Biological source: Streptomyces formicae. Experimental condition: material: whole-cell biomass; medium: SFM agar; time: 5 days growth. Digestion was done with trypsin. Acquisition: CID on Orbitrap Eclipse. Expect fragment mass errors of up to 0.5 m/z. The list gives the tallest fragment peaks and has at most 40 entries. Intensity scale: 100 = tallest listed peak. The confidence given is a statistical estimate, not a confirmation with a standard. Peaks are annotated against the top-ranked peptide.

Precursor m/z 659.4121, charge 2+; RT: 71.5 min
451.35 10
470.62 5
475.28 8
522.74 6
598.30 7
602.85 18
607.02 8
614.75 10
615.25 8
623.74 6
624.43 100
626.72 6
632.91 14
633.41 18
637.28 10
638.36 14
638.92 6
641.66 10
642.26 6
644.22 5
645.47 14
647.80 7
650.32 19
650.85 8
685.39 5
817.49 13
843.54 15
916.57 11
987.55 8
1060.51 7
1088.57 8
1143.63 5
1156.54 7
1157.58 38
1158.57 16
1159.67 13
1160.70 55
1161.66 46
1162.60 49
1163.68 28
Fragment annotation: prec-H2O^2 (650.32), b(4) (633.41), y(9) (843.54), b(6) (817.49), b(7) (916.57), b(4)-H2O (615.25), b(8) (987.55), b(2) (475.28), y(7) (685.39), b(10) (1143.63)
Possible sequences:
- [TMTpro]-GLGTALVAGVR - very high, 99%
PTMs: a TMTpro tag on the N-terminus
Share of listed intensity explained: 17%
Cleavages seen: 6 of 10
Taxon: Streptomyces formicae
Stretches of unproven order: G1-L2, G3-T4, A5-L6, G9-V10